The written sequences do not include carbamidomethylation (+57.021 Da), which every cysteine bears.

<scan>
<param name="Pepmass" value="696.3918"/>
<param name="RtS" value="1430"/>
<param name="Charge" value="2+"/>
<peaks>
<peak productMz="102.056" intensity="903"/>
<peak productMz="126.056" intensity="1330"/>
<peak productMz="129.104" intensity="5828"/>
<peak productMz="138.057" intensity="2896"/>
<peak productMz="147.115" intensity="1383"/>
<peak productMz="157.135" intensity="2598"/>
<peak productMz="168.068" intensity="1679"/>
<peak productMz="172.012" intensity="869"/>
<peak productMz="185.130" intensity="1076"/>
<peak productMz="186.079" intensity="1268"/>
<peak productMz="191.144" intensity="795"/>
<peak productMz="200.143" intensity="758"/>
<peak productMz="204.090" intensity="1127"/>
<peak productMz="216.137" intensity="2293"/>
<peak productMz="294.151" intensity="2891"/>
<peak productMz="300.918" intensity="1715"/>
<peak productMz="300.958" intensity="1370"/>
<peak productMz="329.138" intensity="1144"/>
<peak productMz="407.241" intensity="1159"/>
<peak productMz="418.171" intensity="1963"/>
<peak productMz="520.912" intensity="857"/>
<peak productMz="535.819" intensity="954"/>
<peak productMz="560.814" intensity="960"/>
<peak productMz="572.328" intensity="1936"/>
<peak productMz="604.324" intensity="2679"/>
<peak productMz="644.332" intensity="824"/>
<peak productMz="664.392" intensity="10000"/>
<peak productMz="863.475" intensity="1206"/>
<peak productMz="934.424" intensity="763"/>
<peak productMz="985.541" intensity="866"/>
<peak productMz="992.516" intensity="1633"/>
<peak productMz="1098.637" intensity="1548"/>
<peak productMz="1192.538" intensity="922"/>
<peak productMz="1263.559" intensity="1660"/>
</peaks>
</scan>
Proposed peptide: AISKEDKNVIM[+15.9949]K
Certainty: 99%
Modifications: oxidation on M11 | Precursor error: +14.4 ppm | Share of listed intensity explained: 61% | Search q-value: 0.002 | Protein: Small ribosomal subunit protein uS15 (rpsO, A0A2R8A0S9) | Species: Carnobacterium divergens | Residues the ladder does not order: A1-I2, K7-V9
Matched peaks:
| m/z | ion |
|---|---|
| 147.115 | y1 +K |
| 294.151 | y2 +M[+15.9949] |
| 407.241 | y3 +I |
| 863.475 | y7 |
| 992.516 | y8 +E |
| 560.814 | y9^2 +K |
| 604.324 | y10^2 +S |
| 185.130 | b2 +AI |
| 644.332 | b6 |
| 985.541 | b9 +KNV |
| 1098.637 | b10 +I |
| 129.104 | y1-H2O |
| 572.328 | y10-CH4SO^2 |
| 157.135 | a2 |
| 664.392 | parent-CH4SO^2 |
| 102.056 | immonium E |

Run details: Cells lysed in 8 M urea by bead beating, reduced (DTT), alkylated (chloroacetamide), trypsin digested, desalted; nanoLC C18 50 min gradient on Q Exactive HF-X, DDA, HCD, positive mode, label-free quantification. Sample conditions: material: bacterial cells; medium: meat simulation medium; time: exponential growth phase. For digestion, trypsin was used. Precursors were fragmented using HCD; instrument: Q Exactive HF-X.